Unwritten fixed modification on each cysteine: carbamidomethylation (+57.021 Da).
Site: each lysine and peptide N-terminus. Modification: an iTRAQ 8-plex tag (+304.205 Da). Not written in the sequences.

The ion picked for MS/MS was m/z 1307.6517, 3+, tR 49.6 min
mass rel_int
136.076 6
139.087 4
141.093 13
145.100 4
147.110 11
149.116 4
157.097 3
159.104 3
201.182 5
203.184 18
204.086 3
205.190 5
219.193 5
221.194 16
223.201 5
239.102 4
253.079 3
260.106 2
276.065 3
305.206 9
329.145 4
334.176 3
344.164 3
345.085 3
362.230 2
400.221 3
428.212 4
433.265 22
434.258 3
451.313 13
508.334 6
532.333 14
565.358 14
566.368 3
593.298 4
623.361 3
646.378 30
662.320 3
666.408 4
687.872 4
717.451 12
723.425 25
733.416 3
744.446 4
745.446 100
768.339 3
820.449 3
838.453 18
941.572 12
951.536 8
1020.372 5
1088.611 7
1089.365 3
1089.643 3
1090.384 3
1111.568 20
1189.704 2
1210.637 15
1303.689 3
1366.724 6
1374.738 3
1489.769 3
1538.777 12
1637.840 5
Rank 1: QVNVPVM[+15.9949]TNADCDSVYGIVGDGVVCIDGTGGK
Match confidence: 99%
Not ruled out: none
Formula: C151[13C]14H270N44[15N]2O57S3; Theoretical neutral mass: 3919.9215 Da; Intensity explained: 69%; Backbone bonds with an ion: 21 of 31; Observed mass: 3919.933 Da; Residues whose order the peaks leave open: P5-V6, T8-N9, C12-I18, G20-D21, G22-V23
Identified fragments:
m/z 745.45: b4
m/z 646.38: b3
m/z 723.43: y5
m/z 433.27: b1
m/z 1111.57: y8
m/z 838.45: y6
m/z 1210.64: y9
m/z 532.33: b2
m/z 565.36: y3
m/z 451.31: y1
m/z 1538.78: y13
m/z 941.57: b6
m/z 717.45: a4
m/z 951.54: y7
m/z 1088.61: b7
m/z 136.08: imm(Y)
m/z 508.33: y2
m/z 1366.72: y11
m/z 1637.84: y14
m/z 329.15: int. VGDG
m/z 666.41: y4
m/z 1489.77: b11
m/z 1374.74: b10
m/z 1303.69: b9
m/z 276.07: int. DC
m/z 334.18: int. YGI
m/z 344.16: int. PVM[+15.9949]
m/z 820.45: y6-H2O
m/z 157.10: int. VG
m/z 260.11: int. VC

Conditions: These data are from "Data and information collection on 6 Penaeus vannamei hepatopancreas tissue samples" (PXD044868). The sample was prepared from Penaeus vannamei. Shrimp (Penaeus vannamei) were injected with dsRNA against interferon regulatory factor (PvIRF) or control EGFP dsRNA, then infected with white spot syndrome virus 12 h later. Hepatopancreas was collected 12 h after infection, pooled into three subgroups per group, and profiled by iTRAQ quantitative proteomics. Sample details: material: hepatopancreas; treatment: white spot syndrome virus infection; time: 12 h post infection. Protease used: trypsin. The instrument was Q Exactive HF.